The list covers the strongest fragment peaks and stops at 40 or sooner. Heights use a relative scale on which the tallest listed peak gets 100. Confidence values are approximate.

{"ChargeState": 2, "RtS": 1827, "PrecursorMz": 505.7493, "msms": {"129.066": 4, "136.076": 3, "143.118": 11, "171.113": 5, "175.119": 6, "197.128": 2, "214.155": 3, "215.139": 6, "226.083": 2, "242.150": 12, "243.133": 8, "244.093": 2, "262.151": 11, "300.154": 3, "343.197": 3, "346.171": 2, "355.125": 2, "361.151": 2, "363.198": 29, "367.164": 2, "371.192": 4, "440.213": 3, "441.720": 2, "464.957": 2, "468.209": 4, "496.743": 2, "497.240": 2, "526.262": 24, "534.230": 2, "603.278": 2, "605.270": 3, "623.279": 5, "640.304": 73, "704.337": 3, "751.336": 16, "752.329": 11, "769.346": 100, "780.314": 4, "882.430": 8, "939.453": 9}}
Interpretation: AGIENYTSR
Certainty: very high
Chemical formula: C42H67N13O16
Calculated monoisotopic mass: 1009.4829 Da
Precursor error: +1.2 ppm
Intensity explained: 90%
Bond coverage: 8 of 8
Source protein: Protein naked cuticle homolog 2 (NKD2, Q969F2)
Position in protein: 251-259
Taxon: Homo sapiens
Peak annotations:
b2+: 129.066
immonium Y: 136.076
internal GI-CO: 143.118
internal GI: 171.113
y1+: 175.119
a3+: 214.155
internal IE-CO: 215.139
internal EN-H2O: 226.083
b3+: 242.150
internal IE: 243.133
internal EN: 244.093
y2+: 262.151
internal GIE: 300.154
a4+: 343.197
y3-NH3+: 346.171
y3+: 363.198
b4+: 371.192
y7++: 441.720
b5-NH3+: 468.209
precursor-H2O++: 496.743
precursor-H2O++ 13C: 497.240
y4+: 526.262
y5-NH3+: 623.279
y5+: 640.304
y6-H2O+: 751.336
y6+: 769.346
y7+: 882.430
y8+: 939.453

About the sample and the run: This sample is of Homo sapiens origin. How were the ions fragmented? By HCD.